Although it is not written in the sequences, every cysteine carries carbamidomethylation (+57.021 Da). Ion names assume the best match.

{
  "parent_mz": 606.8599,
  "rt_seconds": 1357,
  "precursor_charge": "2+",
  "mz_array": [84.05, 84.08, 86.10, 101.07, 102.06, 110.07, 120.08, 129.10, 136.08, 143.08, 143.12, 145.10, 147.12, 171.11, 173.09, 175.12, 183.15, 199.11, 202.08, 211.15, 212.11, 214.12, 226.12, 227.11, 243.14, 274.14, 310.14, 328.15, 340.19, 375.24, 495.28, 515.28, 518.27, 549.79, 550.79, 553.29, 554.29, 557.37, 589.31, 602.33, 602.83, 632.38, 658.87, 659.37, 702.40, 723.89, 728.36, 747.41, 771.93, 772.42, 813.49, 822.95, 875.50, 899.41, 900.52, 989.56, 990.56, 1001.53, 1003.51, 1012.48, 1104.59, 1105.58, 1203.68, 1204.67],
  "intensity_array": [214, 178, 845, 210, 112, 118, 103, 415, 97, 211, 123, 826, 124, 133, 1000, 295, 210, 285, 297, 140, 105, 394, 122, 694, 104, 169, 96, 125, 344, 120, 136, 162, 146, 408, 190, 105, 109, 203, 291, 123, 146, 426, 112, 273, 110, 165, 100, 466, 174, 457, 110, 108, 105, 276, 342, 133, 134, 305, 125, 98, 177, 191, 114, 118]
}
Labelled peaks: imm(L/I) 86.10, y1-H2O 129.10, b3 214.12, y9 900.52, imm(Q-NH3) 84.05, b2 143.08, imm(Q) 101.07, y5 557.37, imm(K-NH3) 84.08, y1 147.12, y8 813.49
ID: AAAVSGAQPILSK (80%)
Observed mass: 1211.705 Da

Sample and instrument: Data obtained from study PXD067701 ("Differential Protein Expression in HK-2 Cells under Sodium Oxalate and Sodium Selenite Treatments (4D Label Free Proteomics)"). Organism of origin: Homo sapiens. Sample conditions: strain: HK-2; material: cells. The protease used was trypsin. Instrument: Q Exactive, HCD.